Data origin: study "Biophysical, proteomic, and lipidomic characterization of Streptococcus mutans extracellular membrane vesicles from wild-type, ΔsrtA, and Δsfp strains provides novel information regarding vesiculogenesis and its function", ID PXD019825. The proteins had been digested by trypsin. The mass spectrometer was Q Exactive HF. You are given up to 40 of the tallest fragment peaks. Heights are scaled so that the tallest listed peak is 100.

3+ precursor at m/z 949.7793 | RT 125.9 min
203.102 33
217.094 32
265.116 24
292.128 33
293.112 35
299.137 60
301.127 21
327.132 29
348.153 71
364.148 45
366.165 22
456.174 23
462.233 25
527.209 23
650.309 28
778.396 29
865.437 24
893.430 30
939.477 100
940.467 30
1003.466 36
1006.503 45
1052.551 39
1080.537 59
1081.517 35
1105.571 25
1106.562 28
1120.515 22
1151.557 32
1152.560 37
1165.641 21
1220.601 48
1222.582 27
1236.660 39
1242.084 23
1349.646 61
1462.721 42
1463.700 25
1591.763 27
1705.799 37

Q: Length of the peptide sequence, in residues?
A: 23 residues in total.

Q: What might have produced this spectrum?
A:
1. TTYYEAINWNEIEDVIDKSTWEK (0.99)

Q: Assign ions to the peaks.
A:
b2: 203.102
int TY: 265.116
int YE: 293.112
int YY-CO: 299.137
int NW: 301.127
int YY: 327.132
b3-H2O: 348.153
int YEA: 364.148
b3: 366.165
int YYE: 456.174
y3: 462.233
int YYEA: 527.209
y5: 650.309
y6: 778.396
y7: 893.430
y16^2+: 1003.466
y8: 1006.503
y9: 1105.571
y19-NH3^2+: 1151.557
y10: 1220.601
y11: 1349.646
y12: 1462.721
y13: 1591.763
y14: 1705.799

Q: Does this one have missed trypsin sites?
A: After K18; 1 in total.